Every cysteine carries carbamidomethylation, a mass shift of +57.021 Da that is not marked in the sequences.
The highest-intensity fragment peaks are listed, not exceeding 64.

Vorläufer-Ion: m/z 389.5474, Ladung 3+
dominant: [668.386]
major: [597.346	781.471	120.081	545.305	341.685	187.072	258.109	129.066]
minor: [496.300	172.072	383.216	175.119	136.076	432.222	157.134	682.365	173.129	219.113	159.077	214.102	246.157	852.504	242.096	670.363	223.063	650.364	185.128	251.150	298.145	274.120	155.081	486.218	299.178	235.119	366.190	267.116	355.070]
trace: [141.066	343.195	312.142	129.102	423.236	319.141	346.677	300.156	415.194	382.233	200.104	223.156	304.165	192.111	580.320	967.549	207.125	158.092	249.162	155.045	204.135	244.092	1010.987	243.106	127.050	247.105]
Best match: GAADALATLHAR 99%
Calculated monoisotopic mass: 1165.6204 Da
Error: +0.0 ppm
Explained intensity: 58%
Cleavages seen: 10 of 11
Source protein: Prominin-like protein (LOC113494864, A0A7E5VLF8)
Position in protein: 420-431
Measured neutral mass: 1165.620 Da
Residues the ladder does not order: G1-A2
Marked peaks: y1 at 175.12, y2 at 246.16, y3 at 383.22, y3++ at 192.11, y4 at 496.30, y5 at 597.35, y5++ at 299.18, y6 at 668.39, y7 at 781.47, y8 at 852.50, b2 at 129.07, b3 at 200.10, y1-NH3 at 158.09, y3-NH3 at 366.19, y5-NH3 at 580.32, y7-H2O++ at 382.23, int. AL-CO at 157.13, int. AD-CO at 159.08, int. AL at 185.13, int. AD at 187.07, int. LH-CO at 223.16, int. LH at 251.15, int. AAD at 258.11, int. DAL at 300.16, int. ATLH at 423.24

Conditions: Organisms in this study: Spodoptera frugiperda and Trichoplusia ni. Sample details: strain: High Five; material: cells; extract: tryptic peptides, high pH reversed-phase prefractionated; method: MaxQuant Andromeda peak list, HCD FTMS. Enzymatic digestion was performed using trypsin. Note that fragments of known charge are reported as if singly charged.